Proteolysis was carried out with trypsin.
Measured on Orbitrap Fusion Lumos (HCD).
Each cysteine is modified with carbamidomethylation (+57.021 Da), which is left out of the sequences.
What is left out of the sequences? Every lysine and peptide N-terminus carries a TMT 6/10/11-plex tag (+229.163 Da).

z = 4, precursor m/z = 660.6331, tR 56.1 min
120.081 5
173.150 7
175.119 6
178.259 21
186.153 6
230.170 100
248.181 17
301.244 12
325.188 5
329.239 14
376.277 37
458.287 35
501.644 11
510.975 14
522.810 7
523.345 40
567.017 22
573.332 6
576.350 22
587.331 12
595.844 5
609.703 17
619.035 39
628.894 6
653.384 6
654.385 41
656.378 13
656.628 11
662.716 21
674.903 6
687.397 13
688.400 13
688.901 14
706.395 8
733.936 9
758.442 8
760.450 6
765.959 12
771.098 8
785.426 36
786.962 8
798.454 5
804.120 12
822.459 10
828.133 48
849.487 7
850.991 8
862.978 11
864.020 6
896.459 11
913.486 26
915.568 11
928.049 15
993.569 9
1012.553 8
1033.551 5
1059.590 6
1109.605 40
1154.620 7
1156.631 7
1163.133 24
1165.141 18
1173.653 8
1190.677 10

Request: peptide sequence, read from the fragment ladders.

The precursor ion (m/z 660.6331, charge 4+) has a neutral mass of 2638.503 Da.

y series read C-terminus first; origin at water plus a proton (19.018):
y1 376.277: +357.259 = K(+229.16)
y2 523.345: +147.068 = F
y3 654.385: +131.040 = M
y4 785.426: +131.041 = M
y5 913.486: +128.060 = Q
y6 1012.553: +99.067 = V
y7 1109.605: +97.052 = P
Whole peptide (MH+) minus the last y ion: 1529.91 = an open gap

b ladder, read from the N-terminal end, beginning with a proton (1.007):
b1 329.239: +328.232 = V with the terminal +229.16
b 915.568: +586.329 = an open gap
b 1173.653: +258.085 = a mass that would fit E + E

The complement of y 1109.605 lies 357.26 from b 1173.653: K(+229.16)

Together the steps give V[586.329][258.085]KPVQMMFK, with each open stretch written as its mass.

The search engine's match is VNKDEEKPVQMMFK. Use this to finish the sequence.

The gap of 586.329 is NK[TMT6plex]D, calculated 586.328.
The gap of 258.085 is EE, calculated 258.085.
The whole peptide comes to 2638.500 Da, against 2638.503 measured.

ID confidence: confident
Peak annotations: 230.170 [intact tag] | 654.385 [y3] | 523.345 [y2] | 1109.605 [y7] | 619.035 [b10 3+] | 376.277 [y1] | 785.426 [y4] | 458.287 [b4 2+] | 913.486 [y5] | 576.350 [b9 3+] | 662.716 [b11 3+] | 928.049 [b10 2+] | 510.975 [b7 3+] | 329.239 [b1] | 656.378 [precursor-NH3 4+] | 765.959 [b7 2+] | 301.244 [a1] | 587.331 [b6 2+] | 862.978 [y10 2+] | 896.459 [y5-NH3] | 656.628 [precursor-NH3 4+ 13C] | 915.568 [b4] | 733.936 [y8 2+] | 993.569 [b11 2+] | 771.098 [y13 3+] | 1173.653 [b6] | 706.395 [b12 3+] | 1012.553 [y6] | 522.810 [b5 2+] | 1156.631 [b6-NH3] | 864.020 [b9 2+] | 325.188 [internal-PVQ] | 120.081 [F immonium] | 798.454 [y9 2+]